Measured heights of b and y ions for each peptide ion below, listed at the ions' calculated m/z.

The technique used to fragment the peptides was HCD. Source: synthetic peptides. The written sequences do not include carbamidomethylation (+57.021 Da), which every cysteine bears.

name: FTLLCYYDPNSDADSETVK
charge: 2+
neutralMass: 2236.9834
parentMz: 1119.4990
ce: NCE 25
mz: [147.113, 246.181, 249.123, 347.229, 362.207, 475.292, 563.304, 635.322, 678.330, 749.368, 798.385, 864.395, 882.357, 938.899, 951.427, 961.449, 995.441, 1065.469, 1076.476, 1162.522, 1277.549, 1440.613, 1603.676, 1763.707]
int: [87, 26, 78, 101, 278, 201, 149, 172, 84, 108, 138, 42, 87, 106, 67, 118, 65, 50, 226, 1000, 682, 467, 364, 170]
label: ["y1", "y2", "b2", "y3", "b3", "b4", "y5", "b5", "y6", "y7", "b6", "y8", "y15²⁺", "y16²⁺", "y9", "b7", "y17²⁺", "y10", "b8", "y11", "y12", "y13", "y14", "y15"]

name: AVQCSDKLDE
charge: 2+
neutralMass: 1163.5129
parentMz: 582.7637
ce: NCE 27
mz: [148.060, 171.113, 263.087, 299.171, 376.171, 395.182, 433.682, 451.724, 459.202, 497.711, 504.266, 509.237, 546.234, 547.245, 619.293, 661.261, 706.325, 789.356, 866.356, 902.440, 994.415, 1017.467, 1093.483]
int: [371, 551, 516, 337, 47, 10, 24, 14, 77, 1000, 91, 166, 17, 103, 115, 40, 390, 70, 727, 248, 336, 211, 9]
label: ["y1", "b2", "y2", "b3", "y3", "b7²⁺", "y7²⁺", "b8²⁺", "b4", "y8²⁺", "y4", "b9²⁺", "b5", "y9²⁺", "y5", "b6", "y6", "b7", "y7", "b8", "y8", "b9", "y9"]

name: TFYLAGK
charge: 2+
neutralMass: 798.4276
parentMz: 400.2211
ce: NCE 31
mz: [147.113, 204.134, 249.123, 275.171, 388.255, 551.319, 698.387]
int: [144, 357, 225, 763, 367, 1000, 122]
label: ["y1", "y2", "b2", "y3", "y4", "y5", "y6"]

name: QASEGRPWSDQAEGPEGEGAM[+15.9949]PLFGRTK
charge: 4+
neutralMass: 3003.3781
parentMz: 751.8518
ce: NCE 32
mz: [147.113, 200.103, 248.160, 287.135, 404.262, 409.748, 461.283, 483.266, 502.585, 547.295, 557.749, 608.352, 611.816, 629.300, 640.327, 704.848, 753.375, 781.885, 818.488, 846.406, 881.925, 935.768, 959.447, 965.524, 999.464, 1036.561, 1093.582, 1114.491]
int: [50, 148, 25, 50, 17, 271, 295, 87, 77, 101, 34, 375, 41, 38, 140, 52, 259, 272, 1000, 110, 74, 41, 38, 84, 53, 50, 81, 69]
label: ["y1", "b2", "y2", "b3", "y3", "y7²⁺", "y4", "y8²⁺", "y14³⁺", "y10²⁺", "b10²⁺", "y5", "y11²⁺", "b6", "y12²⁺", "y13²⁺", "y14²⁺", "y15²⁺", "y7", "y16²⁺", "y17²⁺", "y26³⁺", "y27³⁺", "y8", "b9", "y9", "y10", "b10"]

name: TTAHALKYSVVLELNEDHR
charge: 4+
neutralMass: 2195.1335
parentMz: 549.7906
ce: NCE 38
mz: [156.593, 175.119, 203.103, 312.178, 335.649, 392.191, 411.199, 427.205, 482.236, 487.259, 513.254, 536.793, 556.247, 586.327, 595.320, 670.290, 723.415, 783.374, 886.478, 912.417, 1025.501, 1124.569]
int: [58, 286, 93, 1000, 17, 16, 89, 121, 167, 18, 25, 33, 122, 27, 183, 278, 65, 196, 26, 142, 108, 24]
label: ["y2²⁺", "y1", "b2", "y2", "y5²⁺", "y6²⁺", "b4", "y3", "b5", "b9²⁺", "y8²⁺", "b10²⁺", "y4", "b11²⁺", "b6", "y5", "b7", "y6", "b8", "y7", "y8", "y9"]

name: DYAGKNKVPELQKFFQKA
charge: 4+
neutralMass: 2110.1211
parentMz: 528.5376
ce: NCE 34
mz: [218.150, 268.129, 279.098, 346.208, 350.135, 384.724, 412.564, 438.732, 448.753, 487.259, 493.277, 505.295, 526.300, 540.291, 569.816, 588.005, 611.684, 618.343, 640.345, 667.877, 768.440, 777.389, 896.499]
int: [436, 42, 444, 48, 71, 51, 312, 212, 42, 65, 226, 203, 53, 51, 129, 139, 465, 1000, 248, 105, 151, 180, 80]
label: ["y2", "b5²⁺", "b2", "y3", "b3", "y6²⁺", "y10³⁺", "b8²⁺", "y7²⁺", "b9²⁺", "y4", "y8²⁺", "y13³⁺", "b14³⁺", "y9²⁺", "y15³⁺", "y16³⁺", "y10²⁺", "y5", "y11²⁺", "y6", "b7", "y7"]

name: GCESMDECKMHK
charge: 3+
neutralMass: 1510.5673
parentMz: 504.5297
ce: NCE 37
mz: [147.113, 218.059, 284.172, 347.102, 352.173, 415.212, 416.694, 474.207, 539.728, 543.307, 583.244, 647.765, 703.338, 832.380, 947.407, 1078.448, 1165.480]
int: [667, 1000, 792, 63, 126, 517, 122, 403, 392, 291, 626, 208, 580, 426, 931, 200, 59]
label: ["y1", "b2", "y2", "b3", "y5²⁺", "y3", "y6²⁺", "y7²⁺", "y8²⁺", "y4", "y9²⁺", "y10²⁺", "y5", "y6", "y7", "y8", "y9"]

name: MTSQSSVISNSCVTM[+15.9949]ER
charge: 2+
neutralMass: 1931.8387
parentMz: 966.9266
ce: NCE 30
mz: [175.119, 233.095, 304.162, 320.127, 448.186, 451.197, 535.218, 552.245, 622.250, 651.313, 721.319, 811.344, 898.376, 1012.419, 1099.451, 1212.535, 1311.603, 1381.609, 1398.635, 1485.667]
int: [141, 193, 68, 21, 36, 39, 94, 219, 25, 82, 31, 73, 164, 242, 1000, 818, 218, 24, 213, 214]
label: ["y1", "b2", "y2", "b3", "b4", "y3", "b5", "y4", "b6", "y5", "b7", "y6", "y7", "y8", "y9", "y10", "y11", "b13", "y12", "y13"]

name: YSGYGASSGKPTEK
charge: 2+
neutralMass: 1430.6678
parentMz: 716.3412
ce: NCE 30
mz: [147.113, 251.103, 276.155, 308.124, 377.203, 417.222, 452.740, 471.187, 474.256, 481.251, 528.209, 562.783, 591.293, 599.246, 602.351, 634.810, 659.372, 686.278, 746.404, 833.436, 904.473, 958.427, 961.495, 1124.558, 1156.527, 1181.580, 1268.612, 1285.570]
int: [107, 257, 84, 283, 60, 29, 35, 77, 659, 183, 37, 237, 656, 53, 43, 490, 200, 27, 277, 604, 252, 87, 1000, 143, 19, 274, 89, 41]
label: ["y1", "b2", "y2", "b3", "y3", "y8²⁺", "y9²⁺", "b4", "y4", "y10²⁺", "b5", "y11²⁺", "y12²⁺", "b6", "y5", "y13²⁺", "y6", "b7", "y7", "y8", "y9", "b10", "y10", "y11", "b12", "y12", "y13", "b13"]

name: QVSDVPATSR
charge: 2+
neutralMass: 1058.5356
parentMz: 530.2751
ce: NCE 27
mz: [175.119, 228.134, 262.151, 266.148, 315.166, 315.682, 363.199, 416.712, 430.193, 434.236, 529.262, 531.289, 630.357, 745.384, 832.416, 931.484]
int: [16, 120, 23, 78, 14, 16, 14, 6, 38, 35, 24, 1000, 160, 83, 592, 36]
label: ["y1", "b2", "y2", "y5²⁺", "b3", "y6²⁺", "y3", "y8²⁺", "b4", "y4", "b5", "y5", "y6", "y7", "y8", "y9"]